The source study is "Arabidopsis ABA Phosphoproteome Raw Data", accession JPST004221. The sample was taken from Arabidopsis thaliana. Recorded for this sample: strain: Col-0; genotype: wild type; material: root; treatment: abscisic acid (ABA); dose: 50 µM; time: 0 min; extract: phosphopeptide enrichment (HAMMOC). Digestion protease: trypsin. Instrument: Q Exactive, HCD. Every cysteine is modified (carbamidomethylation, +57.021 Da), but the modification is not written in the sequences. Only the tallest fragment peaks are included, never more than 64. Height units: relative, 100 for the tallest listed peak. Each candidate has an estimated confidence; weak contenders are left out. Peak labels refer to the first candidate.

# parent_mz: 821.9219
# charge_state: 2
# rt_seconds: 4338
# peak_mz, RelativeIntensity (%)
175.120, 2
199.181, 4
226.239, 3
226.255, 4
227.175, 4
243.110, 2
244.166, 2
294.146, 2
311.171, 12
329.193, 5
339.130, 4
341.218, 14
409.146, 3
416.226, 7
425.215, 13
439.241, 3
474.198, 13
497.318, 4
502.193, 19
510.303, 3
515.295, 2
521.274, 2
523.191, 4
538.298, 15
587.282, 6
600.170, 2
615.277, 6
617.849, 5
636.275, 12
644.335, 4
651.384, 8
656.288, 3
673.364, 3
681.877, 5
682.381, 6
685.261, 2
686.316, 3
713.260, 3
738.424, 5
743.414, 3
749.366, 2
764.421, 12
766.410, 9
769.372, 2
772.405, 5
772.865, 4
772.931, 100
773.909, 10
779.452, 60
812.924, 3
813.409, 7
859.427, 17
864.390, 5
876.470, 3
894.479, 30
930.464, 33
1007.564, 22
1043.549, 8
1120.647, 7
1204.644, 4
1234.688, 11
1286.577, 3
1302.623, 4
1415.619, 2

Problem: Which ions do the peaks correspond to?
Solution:
199.18	internal-LI-CO
227.18	internal-LI
243.11	internal-QN
244.17	y2
311.17	b3-H3PO4
341.22	y3
409.15	b3
425.22	b4-H3PO4
439.24	internal-PNAR
497.32	y4
523.19	b4
538.30	b5-H3PO4
617.85	y11 2+
636.28	b5
651.38	b6-H3PO4
673.36	y12-NH3 2+
681.88	y12 2+
682.38	y12 2+ isotope
738.42	y13 2+
749.37	b6
766.41	b7-H3PO4
772.93	prec-H3PO4 2+
779.45	y7
813.41	prec-NH3 2+
864.39	b7
876.47	y8-H2O
894.48	y8
1007.56	y9
1120.65	y10
1204.64	b11-H3PO4
1234.69	y11
1302.62	b11

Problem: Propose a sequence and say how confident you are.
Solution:
#1 S(ph)LQNLIDPNARPPK (prob. 99%)

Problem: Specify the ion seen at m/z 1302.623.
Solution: m/z 1302.623 represents b11, namely the first 11 residues (SLQNLIDPNAR), charge 1+.